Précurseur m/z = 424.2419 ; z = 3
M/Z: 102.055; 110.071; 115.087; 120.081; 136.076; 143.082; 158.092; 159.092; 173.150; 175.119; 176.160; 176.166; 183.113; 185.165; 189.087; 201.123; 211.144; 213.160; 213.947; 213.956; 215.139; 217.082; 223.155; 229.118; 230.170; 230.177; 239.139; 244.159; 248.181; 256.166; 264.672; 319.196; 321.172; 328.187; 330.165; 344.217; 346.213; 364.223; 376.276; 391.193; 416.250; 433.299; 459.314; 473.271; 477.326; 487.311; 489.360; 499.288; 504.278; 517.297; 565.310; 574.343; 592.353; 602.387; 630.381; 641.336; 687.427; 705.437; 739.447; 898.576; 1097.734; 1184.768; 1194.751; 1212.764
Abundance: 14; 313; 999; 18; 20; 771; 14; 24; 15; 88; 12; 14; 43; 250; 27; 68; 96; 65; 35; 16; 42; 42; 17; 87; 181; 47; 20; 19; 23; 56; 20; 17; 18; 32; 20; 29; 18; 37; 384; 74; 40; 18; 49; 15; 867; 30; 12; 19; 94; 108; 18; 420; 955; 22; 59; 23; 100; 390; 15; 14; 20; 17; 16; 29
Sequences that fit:
1. [TMT6plex]-WTLHLSER | 90%
Cleavages seen: 6 of 7
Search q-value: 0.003
Observed mass: 1269.704 Da
Stretches of unproven order: S6-E7
Identified fragments:
102.055,immonium E
110.071,immonium H
158.092,y1-NH3
159.092,immonium W
175.119,y1
230.170,intact tag
321.172,y5²⁺
391.193,y3
416.250,b1
499.288,b2-H2O
504.278,y4
517.297,b2
602.387,a3
630.381,b3
641.336,y5

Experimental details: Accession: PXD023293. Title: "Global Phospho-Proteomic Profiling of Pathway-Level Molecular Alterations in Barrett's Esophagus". Species: Homo sapiens. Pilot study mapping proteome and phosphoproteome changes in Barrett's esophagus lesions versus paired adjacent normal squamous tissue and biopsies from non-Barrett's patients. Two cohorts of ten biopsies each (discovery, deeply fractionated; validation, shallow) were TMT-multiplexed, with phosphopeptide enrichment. Sample conditions: material: esophageal biopsy; multiplexed: Barrett's esophagus, paired adjacent normal and non-Barrett's control biopsies. Protein cleavage by trypsin. Measured on Q Exactive HF-X. Charge deconvolution was applied to those fragments whose charge was readable.